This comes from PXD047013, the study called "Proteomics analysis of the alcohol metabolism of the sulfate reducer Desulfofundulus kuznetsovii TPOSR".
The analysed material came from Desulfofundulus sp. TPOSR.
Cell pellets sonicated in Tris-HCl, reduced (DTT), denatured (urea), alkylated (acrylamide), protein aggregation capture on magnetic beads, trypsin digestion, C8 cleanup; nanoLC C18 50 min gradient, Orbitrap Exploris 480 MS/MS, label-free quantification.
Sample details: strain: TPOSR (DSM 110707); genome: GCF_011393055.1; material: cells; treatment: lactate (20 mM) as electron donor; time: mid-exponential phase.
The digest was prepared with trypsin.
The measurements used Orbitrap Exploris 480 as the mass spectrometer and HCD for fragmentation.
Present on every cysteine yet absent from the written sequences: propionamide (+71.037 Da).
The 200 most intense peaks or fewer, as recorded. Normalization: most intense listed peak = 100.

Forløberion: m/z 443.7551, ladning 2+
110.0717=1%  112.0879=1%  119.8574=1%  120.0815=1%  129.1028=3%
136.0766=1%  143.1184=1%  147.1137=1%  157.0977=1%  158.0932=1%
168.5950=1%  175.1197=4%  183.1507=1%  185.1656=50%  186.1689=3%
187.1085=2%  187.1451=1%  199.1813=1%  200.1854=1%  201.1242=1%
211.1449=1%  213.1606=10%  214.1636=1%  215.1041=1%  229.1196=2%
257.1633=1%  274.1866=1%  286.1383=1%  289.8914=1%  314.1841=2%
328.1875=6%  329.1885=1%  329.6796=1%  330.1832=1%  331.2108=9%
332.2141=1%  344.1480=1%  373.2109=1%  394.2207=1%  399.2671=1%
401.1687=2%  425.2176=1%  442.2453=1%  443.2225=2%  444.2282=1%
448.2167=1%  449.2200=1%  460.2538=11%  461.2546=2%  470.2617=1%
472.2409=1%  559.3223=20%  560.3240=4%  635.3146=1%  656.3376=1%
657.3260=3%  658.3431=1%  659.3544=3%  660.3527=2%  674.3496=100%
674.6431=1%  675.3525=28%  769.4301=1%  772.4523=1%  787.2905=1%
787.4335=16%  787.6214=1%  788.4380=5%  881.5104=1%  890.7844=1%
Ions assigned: 674.3496 -> y6, 185.1656 -> a2, 675.3525 -> y6 iso1, 559.3223 -> y5, 787.4335 -> y7, 460.2538 -> y4, 213.1606 -> b2, 331.2108 -> y3, 328.1875 -> b3, 788.4380 -> y7 iso1, 560.3240 -> y5 iso1, 175.1197 -> y1, 186.1689 -> a2 iso1, 129.1028 -> GV-CO internal, 657.3260 -> y6-NH3, 229.1196 -> ID internal, 314.1841 -> y3-NH3, 461.2546 -> y4 iso1, 187.1085 -> DV-CO internal, 401.1687 -> DVEG internal, 656.3376 -> y6-H2O, 215.1041 -> DV internal, 158.0932 -> y1-NH3, 332.2141 -> y3 iso1, 214.1636 -> b2 iso1, 201.1242 -> ID-CO internal, 329.1885 -> b3 iso1, 394.2207 -> y7^2, 442.2453 -> y4-H2O, 769.4301 -> y7-H2O, 274.1866 -> y2, 344.1480 -> DVE internal, 286.1383 -> VEG internal, 157.0977 -> GV internal, 112.0879 -> imm R-NH3, 257.1633 -> y2-NH3
Peptide matches:
- VIDVEGVR: 0.99
Theoretical neutral mass: 885.4920 Da | Mass error: +4.1 ppm | Bond coverage: 7 of 7 | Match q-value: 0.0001 | From protein: Large ribosomal subunit protein uL10 (rplJ, A0A1M6LZF4) | Position in protein: 116-123 | Neutral mass: 885.496 Da